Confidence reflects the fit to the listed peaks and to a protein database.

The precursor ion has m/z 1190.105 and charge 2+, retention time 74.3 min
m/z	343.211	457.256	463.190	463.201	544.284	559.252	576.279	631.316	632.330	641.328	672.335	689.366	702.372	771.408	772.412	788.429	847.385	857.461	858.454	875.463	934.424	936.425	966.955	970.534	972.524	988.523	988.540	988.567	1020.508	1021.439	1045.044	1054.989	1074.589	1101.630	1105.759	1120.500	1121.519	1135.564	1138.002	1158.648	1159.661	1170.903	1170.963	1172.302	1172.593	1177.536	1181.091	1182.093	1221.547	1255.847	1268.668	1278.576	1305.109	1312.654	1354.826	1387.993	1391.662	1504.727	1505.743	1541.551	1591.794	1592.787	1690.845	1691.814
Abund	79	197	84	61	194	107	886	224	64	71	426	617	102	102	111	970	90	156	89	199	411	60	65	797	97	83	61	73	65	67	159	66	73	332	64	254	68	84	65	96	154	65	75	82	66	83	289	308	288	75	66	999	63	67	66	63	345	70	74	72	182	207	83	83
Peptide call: (+57.02)-FSGNLLVSLLGTWSDTSSGGPAR (confidence 70%)
Precursor neutral mass: 2378.195 Da
Assignments: y3 343.21 | y5 457.26 | y6 544.28 | y7 631.32 | y9 847.39 | y10 934.42 | y11 1120.50 | y12 1221.55 | y13 1278.58 | y14 1391.66 | y15 1504.73 | y16 1591.79 | y17 1690.85 | b4 463.19 | b5 576.28 | b6 689.37 | b7 788.43 | b8 875.46 | b9 988.54 | b10 1101.63 | b11 1158.65 | b5-NH3 559.25 | b6-NH3 672.34 | b7-NH3 771.41 | b8-H2O 857.46 | b9-H2O 970.53 | prec-H2O++ 1181.09 | y15 isotope 1505.74 | y16 isotope 1592.79

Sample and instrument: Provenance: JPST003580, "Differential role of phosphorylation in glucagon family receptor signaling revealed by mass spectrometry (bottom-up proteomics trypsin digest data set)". Sample: Homo sapiens. Cleaved with trypsin.